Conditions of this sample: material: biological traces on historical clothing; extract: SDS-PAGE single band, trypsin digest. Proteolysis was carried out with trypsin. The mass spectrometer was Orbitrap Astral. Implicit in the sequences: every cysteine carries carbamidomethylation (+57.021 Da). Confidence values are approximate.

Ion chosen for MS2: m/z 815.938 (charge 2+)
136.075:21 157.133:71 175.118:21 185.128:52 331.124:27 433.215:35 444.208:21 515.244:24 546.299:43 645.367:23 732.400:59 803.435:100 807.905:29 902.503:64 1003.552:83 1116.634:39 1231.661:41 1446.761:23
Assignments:
m/z 157.133: a(2)
m/z 175.118: y(1)
m/z 185.128: b(2)
m/z 331.124: int GSAD
m/z 433.215: y(4)
m/z 515.244: b(6)
m/z 546.299: y(5)
m/z 645.367: y(6)
m/z 732.400: y(7)
m/z 803.435: y(8)
m/z 902.503: y(9)
m/z 1003.552: y(10)
m/z 1116.634: y(11)
m/z 1231.661: y(12)
m/z 1446.761: y(15)
Best candidate: AIGSADLTVASVLSGNR (firm)
Bond coverage: 11 of 16 | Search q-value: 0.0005 | Stretches of unproven order: A1-I2, G3-A5, S14-N16